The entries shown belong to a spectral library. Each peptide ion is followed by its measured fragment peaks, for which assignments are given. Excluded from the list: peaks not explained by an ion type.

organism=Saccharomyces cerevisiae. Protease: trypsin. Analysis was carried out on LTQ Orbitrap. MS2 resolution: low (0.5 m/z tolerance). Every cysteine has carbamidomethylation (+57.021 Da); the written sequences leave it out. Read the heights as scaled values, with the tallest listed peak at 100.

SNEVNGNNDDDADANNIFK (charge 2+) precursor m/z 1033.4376
521.49 21 y4
635.59 33 y5
706.42 65 y6
707.58 14 y6 isotope
819.16 33 y15^2+
821.49 62 y7
822.49 15 y7 isotope
868.39 26 y16^2+
892.60 40 y8
932.88 21 y17^2+
944.44 19 b9
990.00 21 y18^2+
1007.77 87 y9
1008.66 15 y9 isotope
1122.62 41 y10
1123.71 18 y10 isotope
1174.57 17 b11
1237.63 33 y11
1238.70 14 y11 isotope
1343.57 19 b13-NH3
1351.55 46 y12
1352.60 17 y12 isotope
1360.58 33 b13
1361.59 15 b13 isotope
1465.78 17 y13
1522.70 73 y14
1523.77 31 y14 isotope
1619.79 27 y15-NH3
1636.75 100 y15
1637.85 41 y15 isotope
1755.83 31 b17-NH3
1772.69 19 b17
Conf.: 0.99

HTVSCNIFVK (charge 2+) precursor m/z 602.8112
239.13 3 b2
585.16 13 b5
586.15 3 b5 isotope
593.79 100 precursor-H2O^2+
867.38 5 y7
868.49 2 y7 isotope
966.54 8 y8
967.50 3 y8 isotope
1058.42 2 b9
1067.57 4 y9
1068.55 2 y9 isotope
Conf.: 0.98

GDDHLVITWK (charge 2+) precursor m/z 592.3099
333.12 19 y2
425.27 15 b4
434.37 32 y3
448.83 47 y7^2+
497.41 20 y8-H2O^2+
506.31 81 y8^2+
538.25 50 b5
547.36 44 y4
583.52 100 precursor-H2O^2+
637.43 43 b6
646.41 48 y5
647.53 15 y5 isotope
750.28 31 b7
759.53 41 y6
833.49 16 b8-H2O
851.46 18 b8
1037.46 15 b9
Conf.: 0.99

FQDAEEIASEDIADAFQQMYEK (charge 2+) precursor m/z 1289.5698
809.48 14 y6-NH3
826.46 32 y6
904.48 16 b8
973.60 42 y7
1044.58 44 y8
1159.61 63 y9
1230.67 100 y10
1235.59 15 b11
1330.65 20 b12-H2O
1343.64 25 y11
1348.60 18 b12
1419.73 25 b13
1458.71 55 y12
1534.71 21 b14
1587.67 31 y13
1605.82 16 b15
1674.79 80 y14
1745.87 75 y15
1752.91 40 b16
1859.06 20 y16
1988.03 15 y17
Conf.: 0.99